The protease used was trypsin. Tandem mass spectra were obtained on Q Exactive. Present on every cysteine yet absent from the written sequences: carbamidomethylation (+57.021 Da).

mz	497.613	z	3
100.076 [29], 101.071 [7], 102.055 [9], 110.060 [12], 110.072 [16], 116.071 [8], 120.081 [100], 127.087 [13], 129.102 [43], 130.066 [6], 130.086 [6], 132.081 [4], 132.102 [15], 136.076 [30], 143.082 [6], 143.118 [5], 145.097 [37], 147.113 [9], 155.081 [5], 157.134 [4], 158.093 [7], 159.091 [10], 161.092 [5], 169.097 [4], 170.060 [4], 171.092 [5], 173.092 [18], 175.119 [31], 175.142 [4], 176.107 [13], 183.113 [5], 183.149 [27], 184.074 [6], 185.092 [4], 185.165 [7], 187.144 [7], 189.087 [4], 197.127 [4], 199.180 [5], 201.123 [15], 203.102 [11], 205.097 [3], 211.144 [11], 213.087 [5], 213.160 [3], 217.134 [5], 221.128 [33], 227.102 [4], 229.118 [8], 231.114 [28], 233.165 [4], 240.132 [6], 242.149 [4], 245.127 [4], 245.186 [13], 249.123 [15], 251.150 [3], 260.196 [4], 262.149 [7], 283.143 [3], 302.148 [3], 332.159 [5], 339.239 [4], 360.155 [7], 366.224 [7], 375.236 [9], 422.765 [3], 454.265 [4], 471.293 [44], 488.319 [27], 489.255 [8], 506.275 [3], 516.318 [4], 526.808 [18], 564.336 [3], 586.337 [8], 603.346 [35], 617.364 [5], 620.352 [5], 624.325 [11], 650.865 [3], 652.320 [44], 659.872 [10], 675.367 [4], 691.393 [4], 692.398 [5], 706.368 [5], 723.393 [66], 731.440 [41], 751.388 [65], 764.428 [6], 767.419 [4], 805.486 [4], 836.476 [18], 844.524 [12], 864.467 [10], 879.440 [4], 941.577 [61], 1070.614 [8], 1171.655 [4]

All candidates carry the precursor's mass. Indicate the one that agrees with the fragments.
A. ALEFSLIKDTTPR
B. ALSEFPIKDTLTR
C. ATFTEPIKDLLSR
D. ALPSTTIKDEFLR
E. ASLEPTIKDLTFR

Answer: C (ATFTEPIKDLLSR). The b and y ion matches total 1 for A, 1 for B, 15 for C, 1 for D and 1 for E.

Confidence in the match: 99%
Interpreted peaks:
102.055  imm. E
120.081  imm. F
145.097  a2+
155.081  b2-H2O+
158.093  y1-NH3+
173.092  b2+
175.119  y1+
245.127  y2-NH3+
262.149  y2+
302.148  b3-H2O+
339.239  int PIK
366.224  y6++
375.236  y3+
422.765  y7++
454.265  int PIKD
471.293  y8++
488.319  y4+
526.808  y9-H2O++
586.337  y10++
603.346  y5+
650.865  y11-H2O++
659.872  y11++
731.440  y6+
844.524  y7+
941.577  y8+
1070.614  y9+